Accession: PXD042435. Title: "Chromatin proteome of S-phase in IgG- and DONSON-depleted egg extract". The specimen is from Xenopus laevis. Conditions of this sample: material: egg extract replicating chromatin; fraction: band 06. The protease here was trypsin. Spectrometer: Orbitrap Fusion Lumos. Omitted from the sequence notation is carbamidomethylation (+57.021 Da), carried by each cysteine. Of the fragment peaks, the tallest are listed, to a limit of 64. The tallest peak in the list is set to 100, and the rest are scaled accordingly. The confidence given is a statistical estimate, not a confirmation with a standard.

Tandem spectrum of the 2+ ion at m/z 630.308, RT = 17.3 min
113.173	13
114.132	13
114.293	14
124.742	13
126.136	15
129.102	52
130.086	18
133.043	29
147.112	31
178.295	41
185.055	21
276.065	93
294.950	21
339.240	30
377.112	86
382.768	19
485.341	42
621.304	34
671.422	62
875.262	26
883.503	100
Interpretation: CDTPDWPIKK
Estimated confidence: confident
Close rivals: n/a
Theoretical neutral mass: 1258.6016 Da
Bond coverage: 5 of 9
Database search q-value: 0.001
Neutral mass: 1258.601 Da
Fragment matches:
129.102: y1-H2O
130.086: y1-NH3
133.043: a1
147.112: y1
276.065: b2
339.240: PIK internal
377.112: b3
485.341: y4
621.304: prec-H2O++
671.422: y5
883.503: y7